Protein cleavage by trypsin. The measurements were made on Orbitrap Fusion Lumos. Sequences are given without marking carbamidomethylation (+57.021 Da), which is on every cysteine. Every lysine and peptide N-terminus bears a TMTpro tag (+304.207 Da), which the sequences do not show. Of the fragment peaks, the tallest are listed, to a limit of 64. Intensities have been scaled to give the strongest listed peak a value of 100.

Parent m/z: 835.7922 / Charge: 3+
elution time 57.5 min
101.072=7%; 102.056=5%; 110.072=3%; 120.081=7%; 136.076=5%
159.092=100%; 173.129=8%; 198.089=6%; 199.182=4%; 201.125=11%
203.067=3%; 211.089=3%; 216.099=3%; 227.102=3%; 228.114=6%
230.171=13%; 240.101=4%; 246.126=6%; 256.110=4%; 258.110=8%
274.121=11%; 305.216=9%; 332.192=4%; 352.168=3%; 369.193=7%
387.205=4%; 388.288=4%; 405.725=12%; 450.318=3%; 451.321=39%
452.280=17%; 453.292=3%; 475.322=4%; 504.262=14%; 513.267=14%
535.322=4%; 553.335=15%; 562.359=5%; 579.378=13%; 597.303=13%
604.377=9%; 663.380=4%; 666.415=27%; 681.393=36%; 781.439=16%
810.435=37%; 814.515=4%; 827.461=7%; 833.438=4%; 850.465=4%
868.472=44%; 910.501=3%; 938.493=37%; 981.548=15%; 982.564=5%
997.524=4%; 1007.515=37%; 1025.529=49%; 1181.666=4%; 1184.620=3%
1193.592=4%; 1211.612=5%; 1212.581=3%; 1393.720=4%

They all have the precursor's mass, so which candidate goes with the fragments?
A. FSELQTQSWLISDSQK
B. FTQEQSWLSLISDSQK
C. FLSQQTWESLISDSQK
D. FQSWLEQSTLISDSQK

B fits best. Matched ions (b and y): 7 for A, 14 for B, 8 for C and 7 for D.

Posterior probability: 99%
Ion assignments: 451.321 y1+; 579.378 y2+; 666.415 y3+; 781.439 y4+; 868.472 y5+; 981.548 y6+; 1181.666 y8+; 452.280 b1+; 553.335 b2+; 681.393 b3+; 810.435 b4+; 938.493 b5+; 1025.529 b6+; 1211.612 b7+; 562.359 y2-NH3+; 850.465 y5-H2O+; 535.322 b2-H2O+; 663.380 b3-H2O+; 1007.515 b6-H2O+; 1193.592 b7-H2O+; 1393.720 b9-H2O+; 910.501 a5+; 997.524 a6+; 173.129 internal LS-CO; 198.089 internal QS-H2O; 201.125 internal LS; 203.067 internal SD; 216.099 internal QS; 240.101 internal QE-H2O; 246.126 internal SW-CO; 256.110 internal SW-H2O; 258.110 internal QE; 274.121 internal SW; 369.193 internal SWL-H2O; 387.205 internal SWL; 101.072 immonium Q; 102.056 immonium E; 120.081 immonium F; 159.092 immonium W; 305.216 intact tag